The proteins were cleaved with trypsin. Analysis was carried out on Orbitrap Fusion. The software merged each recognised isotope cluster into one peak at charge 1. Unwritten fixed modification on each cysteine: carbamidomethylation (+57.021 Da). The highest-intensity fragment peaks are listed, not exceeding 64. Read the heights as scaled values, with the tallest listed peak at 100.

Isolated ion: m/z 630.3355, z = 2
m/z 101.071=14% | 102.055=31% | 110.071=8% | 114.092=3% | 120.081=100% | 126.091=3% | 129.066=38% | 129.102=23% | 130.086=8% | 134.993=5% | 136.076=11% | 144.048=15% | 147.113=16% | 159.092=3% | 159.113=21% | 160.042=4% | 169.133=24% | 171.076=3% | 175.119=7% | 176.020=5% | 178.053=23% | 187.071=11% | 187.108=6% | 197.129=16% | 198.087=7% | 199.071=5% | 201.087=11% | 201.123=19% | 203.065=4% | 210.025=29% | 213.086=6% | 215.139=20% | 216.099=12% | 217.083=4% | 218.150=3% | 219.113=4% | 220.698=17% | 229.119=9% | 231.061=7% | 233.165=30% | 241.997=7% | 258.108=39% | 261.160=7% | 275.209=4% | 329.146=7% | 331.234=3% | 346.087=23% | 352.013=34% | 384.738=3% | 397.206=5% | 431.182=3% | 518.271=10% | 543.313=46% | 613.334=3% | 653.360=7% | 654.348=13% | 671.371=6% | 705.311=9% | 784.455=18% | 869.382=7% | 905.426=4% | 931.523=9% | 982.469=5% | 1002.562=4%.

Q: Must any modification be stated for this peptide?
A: None to report.

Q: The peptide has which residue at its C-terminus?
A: K, that is, lysine.

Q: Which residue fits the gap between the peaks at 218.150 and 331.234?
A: Gap of 113.084 observed, consistent with residue mass 113.084 for leucine or isoleucine (L/I).

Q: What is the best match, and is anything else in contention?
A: AGEAFLQPDLAK
Match probability: 99%

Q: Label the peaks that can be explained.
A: 101.07 (a2) | 102.06 (E immonium) | 120.08 (F immonium) | 129.07 (b2) | 129.10 (y1-H2O) | 130.09 (y1-NH3) | 147.11 (y1) | 187.07 (int GE) | 201.09 (int EA) | 201.12 (y2-NH3) | 213.09 (int PD) | 218.15 (y2) | 219.11 (int AF) | 229.12 (int DL) | 233.17 (int FL-CO) | 258.11 (b3) | 261.16 (int FL) | 329.15 (b4) | 331.23 (y3) | 397.21 (int PDLA) | 543.31 (y5) | 653.36 (y6-H2O) | 654.35 (y6-NH3) | 671.37 (y6) | 784.46 (y7) | 931.52 (y8) | 1002.56 (y9)

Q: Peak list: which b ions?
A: b2, b3 and b4.